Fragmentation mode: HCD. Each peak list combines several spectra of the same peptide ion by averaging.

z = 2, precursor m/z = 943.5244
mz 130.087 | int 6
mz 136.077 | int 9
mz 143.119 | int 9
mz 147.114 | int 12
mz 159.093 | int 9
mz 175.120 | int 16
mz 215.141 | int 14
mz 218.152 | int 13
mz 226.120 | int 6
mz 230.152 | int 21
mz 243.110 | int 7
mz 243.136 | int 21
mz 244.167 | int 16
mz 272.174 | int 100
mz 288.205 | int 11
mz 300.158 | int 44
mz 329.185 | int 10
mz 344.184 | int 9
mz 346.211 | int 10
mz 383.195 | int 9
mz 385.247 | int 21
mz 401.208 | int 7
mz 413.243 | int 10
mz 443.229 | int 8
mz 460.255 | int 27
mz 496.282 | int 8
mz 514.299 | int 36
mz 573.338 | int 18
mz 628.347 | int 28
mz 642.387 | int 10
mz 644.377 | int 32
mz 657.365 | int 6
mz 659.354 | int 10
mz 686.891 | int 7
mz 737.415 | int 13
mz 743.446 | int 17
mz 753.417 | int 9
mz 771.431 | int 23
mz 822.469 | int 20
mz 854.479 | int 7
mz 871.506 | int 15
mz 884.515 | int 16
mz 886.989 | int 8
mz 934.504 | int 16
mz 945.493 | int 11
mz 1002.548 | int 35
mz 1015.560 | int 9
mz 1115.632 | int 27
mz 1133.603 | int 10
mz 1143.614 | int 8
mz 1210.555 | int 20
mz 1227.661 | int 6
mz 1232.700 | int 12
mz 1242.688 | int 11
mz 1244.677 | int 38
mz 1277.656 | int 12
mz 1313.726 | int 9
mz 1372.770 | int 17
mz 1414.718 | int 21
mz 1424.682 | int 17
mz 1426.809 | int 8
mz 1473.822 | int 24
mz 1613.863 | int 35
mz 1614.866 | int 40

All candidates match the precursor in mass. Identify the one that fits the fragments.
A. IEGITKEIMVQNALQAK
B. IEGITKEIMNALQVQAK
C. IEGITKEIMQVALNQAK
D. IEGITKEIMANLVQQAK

C, which is IEGITKEIMQVALNQAK. Totals of matched b and y ions: 23 for A, 24 for B, 29 for C and 24 for D.

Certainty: 99%
Labelled peaks: 147.114 -> y1 +K | 218.152 -> y2 +A | 346.211 -> y3 +Q | 460.255 -> y4 +N | 573.338 -> y5 +L | 644.377 -> y6 +A | 743.446 -> y7 +V | 871.506 -> y8 +Q | 1002.548 -> y9 +M | 1115.632 -> y10 +I | 1244.677 -> y11 +E | 1372.770 -> y12 +K | 686.891 -> y12++ | 1473.822 -> y13 +T | 737.415 -> y13++ | 822.469 -> y15++ +GI | 886.989 -> y16++ +E | 243.136 -> b2 +IE | 300.158 -> b3 +G | 413.243 -> b4 +I | 642.387 -> b6 +TK | 771.431 -> b7 +E | 884.515 -> b8 +I | 1015.560 -> b9 +M | 1143.614 -> b10 +Q | 1242.688 -> b11 +V | 1313.726 -> b12 +A | 657.365 -> b12++ | 1426.809 -> b13 +L | 130.087 -> y1-NH3 | 329.185 -> y3-NH3 | 443.229 -> y4-NH3 | 854.479 -> y8-NH3 | 1227.661 -> y11-NH3 | 496.282 -> b5-H2O | 753.417 -> b7-H2O | 215.141 -> a2 | 385.247 -> a4 | 230.152 -> internal TK | 243.110 -> internal NQ | 401.208 -> internal EGIT